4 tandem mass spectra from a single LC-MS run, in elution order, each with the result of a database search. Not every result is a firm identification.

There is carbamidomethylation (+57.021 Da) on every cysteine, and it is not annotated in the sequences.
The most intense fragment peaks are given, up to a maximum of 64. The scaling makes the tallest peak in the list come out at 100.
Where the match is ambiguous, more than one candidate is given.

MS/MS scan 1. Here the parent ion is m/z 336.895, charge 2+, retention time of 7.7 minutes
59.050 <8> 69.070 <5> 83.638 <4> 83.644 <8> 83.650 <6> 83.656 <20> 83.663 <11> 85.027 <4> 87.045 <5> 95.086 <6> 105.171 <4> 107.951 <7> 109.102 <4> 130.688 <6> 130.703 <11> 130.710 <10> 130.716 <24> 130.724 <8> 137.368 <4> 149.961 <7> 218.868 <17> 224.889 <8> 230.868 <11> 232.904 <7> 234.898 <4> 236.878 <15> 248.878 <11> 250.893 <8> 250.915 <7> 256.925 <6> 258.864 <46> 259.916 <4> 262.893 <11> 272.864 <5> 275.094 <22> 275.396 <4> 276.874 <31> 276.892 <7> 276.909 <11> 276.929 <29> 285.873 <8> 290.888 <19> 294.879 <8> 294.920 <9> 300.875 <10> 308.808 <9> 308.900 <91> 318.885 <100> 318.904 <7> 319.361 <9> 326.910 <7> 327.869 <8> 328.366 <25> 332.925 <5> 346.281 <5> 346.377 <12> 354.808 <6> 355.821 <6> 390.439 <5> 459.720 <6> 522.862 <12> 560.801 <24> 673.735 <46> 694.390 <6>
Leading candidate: no confident match
Neutral mass: 671.775 Da

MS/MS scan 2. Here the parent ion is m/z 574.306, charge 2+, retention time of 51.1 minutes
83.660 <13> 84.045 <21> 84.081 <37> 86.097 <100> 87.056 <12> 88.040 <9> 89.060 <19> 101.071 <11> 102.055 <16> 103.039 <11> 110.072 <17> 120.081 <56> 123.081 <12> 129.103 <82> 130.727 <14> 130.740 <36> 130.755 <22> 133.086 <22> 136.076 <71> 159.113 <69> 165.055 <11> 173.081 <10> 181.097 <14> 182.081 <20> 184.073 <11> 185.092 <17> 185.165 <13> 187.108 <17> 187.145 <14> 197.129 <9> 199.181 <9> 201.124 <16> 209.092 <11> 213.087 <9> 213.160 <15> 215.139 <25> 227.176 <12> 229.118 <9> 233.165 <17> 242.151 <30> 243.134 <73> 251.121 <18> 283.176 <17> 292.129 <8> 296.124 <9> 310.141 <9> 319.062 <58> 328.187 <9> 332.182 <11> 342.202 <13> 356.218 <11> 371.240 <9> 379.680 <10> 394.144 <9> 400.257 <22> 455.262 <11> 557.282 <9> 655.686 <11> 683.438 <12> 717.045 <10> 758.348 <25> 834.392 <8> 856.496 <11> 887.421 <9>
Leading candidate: no reliable match
Neutral mass: 1146.597 Da

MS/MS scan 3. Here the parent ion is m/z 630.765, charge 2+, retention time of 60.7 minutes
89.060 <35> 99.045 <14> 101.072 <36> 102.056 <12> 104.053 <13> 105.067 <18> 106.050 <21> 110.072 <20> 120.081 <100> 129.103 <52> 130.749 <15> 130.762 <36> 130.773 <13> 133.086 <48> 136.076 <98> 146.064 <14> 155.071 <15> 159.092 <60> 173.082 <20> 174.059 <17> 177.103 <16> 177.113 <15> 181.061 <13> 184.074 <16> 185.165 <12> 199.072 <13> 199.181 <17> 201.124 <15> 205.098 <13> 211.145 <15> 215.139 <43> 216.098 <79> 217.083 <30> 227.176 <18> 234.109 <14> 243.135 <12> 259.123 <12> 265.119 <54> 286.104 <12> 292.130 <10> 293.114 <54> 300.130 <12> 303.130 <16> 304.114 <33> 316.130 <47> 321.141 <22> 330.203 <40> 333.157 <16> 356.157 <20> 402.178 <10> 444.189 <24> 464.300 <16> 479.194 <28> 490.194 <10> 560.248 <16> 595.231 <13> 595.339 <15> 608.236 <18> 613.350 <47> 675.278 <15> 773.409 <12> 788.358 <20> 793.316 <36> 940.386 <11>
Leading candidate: YEWEQGFSQS (confidence 0.98)
Molecular formula: C57H73N13O20; Backbone bonds with an ion: 7 of 9; Neutral mass: 1259.515 Da
Peak labels: 106.050 = y1, 234.109 = y2, 321.141 = y3, 293.114 = b2, 479.194 = b3, 608.236 = b4, 793.316 = b6, 940.386 = b7, 216.098 = y2-H2O, 217.083 = y2-NH3, 303.130 = y3-H2O, 304.114 = y3-NH3, 265.119 = a2, 177.103 = internal-GF-CO, 205.098 = internal-GF, 292.130 = internal-GFS, 316.130 = internal-EW, 333.157 = internal-QGF, 444.189 = internal-WEQ, 101.072 = immonium Q, 102.056 = immonium E, 120.081 = immonium F, 136.076 = immonium Y, 159.092 = immonium W

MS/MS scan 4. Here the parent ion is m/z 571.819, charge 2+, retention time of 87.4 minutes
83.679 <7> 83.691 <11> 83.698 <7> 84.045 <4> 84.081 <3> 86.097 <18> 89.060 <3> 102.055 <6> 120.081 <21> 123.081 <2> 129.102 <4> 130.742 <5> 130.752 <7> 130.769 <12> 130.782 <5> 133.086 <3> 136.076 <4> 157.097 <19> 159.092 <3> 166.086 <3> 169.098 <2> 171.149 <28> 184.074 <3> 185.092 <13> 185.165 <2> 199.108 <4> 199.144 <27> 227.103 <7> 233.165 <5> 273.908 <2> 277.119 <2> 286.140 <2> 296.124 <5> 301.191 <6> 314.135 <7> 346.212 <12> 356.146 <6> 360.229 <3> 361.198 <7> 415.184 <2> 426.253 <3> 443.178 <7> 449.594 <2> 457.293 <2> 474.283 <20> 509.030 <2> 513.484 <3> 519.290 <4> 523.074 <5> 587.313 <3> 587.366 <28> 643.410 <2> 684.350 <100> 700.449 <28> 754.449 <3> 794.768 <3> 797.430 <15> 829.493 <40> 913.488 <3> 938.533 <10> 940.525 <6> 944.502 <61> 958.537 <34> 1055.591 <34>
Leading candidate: SPEELLLRW (confidence 0.90)
Molecular formula: C53H83N13O15; Backbone bonds with an ion: 8 of 8; Neutral mass: 1141.623 Da
Peak labels: 361.198 = y2, 474.283 = y3, 587.366 = y4, 700.449 = y5, 829.493 = y6, 958.537 = y7, 1055.591 = y8, 185.092 = b2, 314.135 = b3, 443.178 = b4, 938.533 = b8, 940.525 = y7-H2O, 519.290 = y8-H2O(2+), 296.124 = b3-H2O, 157.097 = a2, 286.140 = a3, 415.184 = a4, 199.108 = internal-PE-CO, 227.103 = internal-PE, 356.146 = internal-PEE, 84.045 = immonium E-H2O, 86.097 = immonium L/I, 102.055 = immonium E, 159.092 = immonium W

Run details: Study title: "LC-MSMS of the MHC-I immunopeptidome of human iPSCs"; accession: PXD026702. The sample under study is from Homo sapiens. The study profiles MHC class I-presented peptides of human induced pluripotent stem cells to find pluripotency-associated peptides that could serve as shared tumor-specific antigens. Three iPSC lines were analysed either untreated or after interferon gamma treatment to raise MHC-I levels, each in two technical injections. Protease: none. Data acquired on Q Exactive HF.